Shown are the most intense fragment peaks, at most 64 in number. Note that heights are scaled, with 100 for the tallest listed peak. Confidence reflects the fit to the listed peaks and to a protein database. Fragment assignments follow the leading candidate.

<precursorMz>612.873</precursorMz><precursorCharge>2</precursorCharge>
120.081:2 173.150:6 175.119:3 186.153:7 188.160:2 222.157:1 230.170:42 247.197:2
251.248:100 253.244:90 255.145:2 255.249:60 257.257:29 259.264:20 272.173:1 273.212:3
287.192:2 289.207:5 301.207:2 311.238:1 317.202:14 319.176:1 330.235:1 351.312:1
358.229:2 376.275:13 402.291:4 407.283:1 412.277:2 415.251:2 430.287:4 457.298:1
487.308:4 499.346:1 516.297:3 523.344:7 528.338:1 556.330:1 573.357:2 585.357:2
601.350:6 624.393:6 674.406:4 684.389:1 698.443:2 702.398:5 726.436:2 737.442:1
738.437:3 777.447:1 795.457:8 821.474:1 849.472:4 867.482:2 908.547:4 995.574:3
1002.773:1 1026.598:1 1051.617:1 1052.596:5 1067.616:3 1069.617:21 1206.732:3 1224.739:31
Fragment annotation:
| m/z | ion |
|---|---|
| 376.275 | y1 +K[TMT6plex] |
| 523.344 | y2 +F |
| 624.393 | y3 +T |
| 738.437 | y4 +N |
| 795.457 | y5 +G |
| 908.547 | y6 +L |
| 317.202 | b1 +[TMT6plex]-S |
| 430.287 | b2 +L |
| 487.308 | b3 +G |
| 601.350 | b4 +N |
| 702.398 | b5 +T |
| 849.472 | b6 +F |
| 777.447 | y5-H2O |
| 412.277 | b2-H2O |
| 684.389 | b5-H2O |
| 289.207 | a1 |
| 402.291 | a2 |
| 573.357 | a4 |
| 674.406 | a5 |
| 821.474 | a6 |
| 1224.739 | p |
| 120.081 | immonium F |
| 230.170 | cleaved tag |
Putative IDs:
#1 [TMT6plex]-SLGNTFK[TMT6plex] - firm, 99%
Modifications: a TMT 6/10/11-plex tag on the N-terminus and a TMT 6/10/11-plex tag on K7
Elemental formula: C50[13C]8H95N11[15N]2O15
Theoretical neutral mass: 1223.7280 Da
Share of listed intensity explained: 31%
Bonds covered: 6 of 6
Residues the ladder does not order: none

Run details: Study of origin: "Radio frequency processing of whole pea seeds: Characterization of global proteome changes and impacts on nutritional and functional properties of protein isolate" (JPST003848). The sample material stems from Lathyrus oleraceus subsp. oleraceus. Sample details: material: seed protein isolate. Digestion was done with trypsin. The peptides were measured on Q Exactive.